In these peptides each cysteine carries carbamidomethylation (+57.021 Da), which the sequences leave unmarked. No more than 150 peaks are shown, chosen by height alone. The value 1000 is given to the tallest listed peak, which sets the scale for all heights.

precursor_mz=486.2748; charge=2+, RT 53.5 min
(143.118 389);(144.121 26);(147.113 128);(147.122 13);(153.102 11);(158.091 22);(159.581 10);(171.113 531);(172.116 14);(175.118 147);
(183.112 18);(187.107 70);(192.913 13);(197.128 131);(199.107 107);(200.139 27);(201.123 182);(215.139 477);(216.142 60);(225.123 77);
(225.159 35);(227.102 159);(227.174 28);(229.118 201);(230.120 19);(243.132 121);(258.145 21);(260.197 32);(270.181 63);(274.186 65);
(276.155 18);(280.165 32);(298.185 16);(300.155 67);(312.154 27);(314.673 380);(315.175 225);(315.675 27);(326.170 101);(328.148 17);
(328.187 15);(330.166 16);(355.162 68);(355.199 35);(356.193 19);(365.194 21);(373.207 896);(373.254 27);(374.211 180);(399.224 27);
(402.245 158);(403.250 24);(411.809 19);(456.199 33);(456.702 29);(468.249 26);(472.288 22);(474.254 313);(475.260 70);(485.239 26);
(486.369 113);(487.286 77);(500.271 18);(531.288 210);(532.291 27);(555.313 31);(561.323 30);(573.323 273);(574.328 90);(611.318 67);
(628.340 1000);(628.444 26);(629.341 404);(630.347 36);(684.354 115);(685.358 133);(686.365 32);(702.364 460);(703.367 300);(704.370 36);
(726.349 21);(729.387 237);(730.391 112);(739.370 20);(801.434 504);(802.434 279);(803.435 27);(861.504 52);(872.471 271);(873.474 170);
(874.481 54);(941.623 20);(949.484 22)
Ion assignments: 147.113 [y(1)], 276.155 [y(2)], 373.207 [y(3)], 474.254 [y(4)], 573.323 [y(5)], 702.364 [y(6)], 801.434 [y(7)], 872.471 [y(8)], 171.113 [b(2)], 270.181 [b(3)], 399.224 [b(4)], 258.145 [y(2)-18], 355.199 [y(3)-18], 229.118 [y(4)-17^2], 555.313 [y(5)-18], 684.354 [y(6)-18], 153.102 [b(2)-18], 143.118 [a(2)], 183.112 [VT-18 internal], 199.107 [TP internal], 201.123 [VT internal], 227.102 [PE internal], 300.155 [AVE internal], 312.154 [EVT-18 internal], 328.148 [TPE internal], 328.187 [VEV internal], 330.166 [EVT internal], 144.121 [a(2) iso1], 172.116 [b(2) iso1], 374.211 [y(3) iso1], 475.260 [y(4) iso1], 574.328 [y(5) iso1], 703.367 [y(6) iso1], 704.370 [y(6) iso2], 802.434 [y(7) iso1], 803.435 [y(7) iso2], 873.474 [y(8) iso1], 874.481 [y(8) iso2]
Top hit: VAVEVTPEK [near certain, 99%]
PTMs: none; Molecular formula: C43H74N10O15; Calculated mass: 970.5335 Da; Mass error: +1.6 ppm; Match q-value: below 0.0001; From protein: Ribonuclease R (rnr, A0A1Z3NC29); Order not shown by the fragments: none

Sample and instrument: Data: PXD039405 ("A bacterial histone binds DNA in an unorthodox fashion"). The enzyme used for digestion was trypsin. MS2 fragmentation method: HCD.